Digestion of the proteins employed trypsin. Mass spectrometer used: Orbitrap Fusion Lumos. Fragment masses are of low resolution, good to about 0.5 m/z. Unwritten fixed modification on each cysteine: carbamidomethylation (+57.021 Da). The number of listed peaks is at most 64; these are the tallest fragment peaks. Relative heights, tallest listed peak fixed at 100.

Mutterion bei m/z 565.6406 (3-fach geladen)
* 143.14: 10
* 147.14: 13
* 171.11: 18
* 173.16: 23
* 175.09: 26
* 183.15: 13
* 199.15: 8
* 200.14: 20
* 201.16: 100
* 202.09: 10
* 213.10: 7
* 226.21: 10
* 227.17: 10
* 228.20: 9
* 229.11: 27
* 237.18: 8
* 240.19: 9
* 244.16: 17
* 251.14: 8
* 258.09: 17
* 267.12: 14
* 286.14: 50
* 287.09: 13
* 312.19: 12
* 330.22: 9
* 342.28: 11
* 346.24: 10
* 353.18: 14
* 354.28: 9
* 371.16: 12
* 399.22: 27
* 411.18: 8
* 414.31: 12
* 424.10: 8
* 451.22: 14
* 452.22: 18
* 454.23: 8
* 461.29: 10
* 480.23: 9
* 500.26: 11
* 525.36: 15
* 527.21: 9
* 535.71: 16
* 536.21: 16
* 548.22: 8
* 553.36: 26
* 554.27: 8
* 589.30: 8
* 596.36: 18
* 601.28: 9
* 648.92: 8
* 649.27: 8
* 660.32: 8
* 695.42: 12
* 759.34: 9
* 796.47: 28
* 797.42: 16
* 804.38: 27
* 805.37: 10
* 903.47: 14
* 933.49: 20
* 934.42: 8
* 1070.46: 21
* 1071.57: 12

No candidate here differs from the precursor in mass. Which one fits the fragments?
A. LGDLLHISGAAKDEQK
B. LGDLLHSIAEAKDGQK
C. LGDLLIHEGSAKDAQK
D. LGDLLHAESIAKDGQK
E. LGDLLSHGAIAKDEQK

Answer C: LGDLLIHEGSAKDAQK.

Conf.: very high, 99%
Fragment matches:
143.14 → a2
147.14 → y1
171.11 → b2
258.09 → a3 or y2-NH3
286.14 → b3
346.24 → y3
399.22 → b4
461.29 → y4
535.71 → y10 2+
589.30 → y5
648.92 → y12 2+
660.32 → y6
804.38 → y8
805.37 → y8 iso1
933.49 → y9
934.42 → y9 iso1
1070.46 → y10
1071.57 → y10 iso1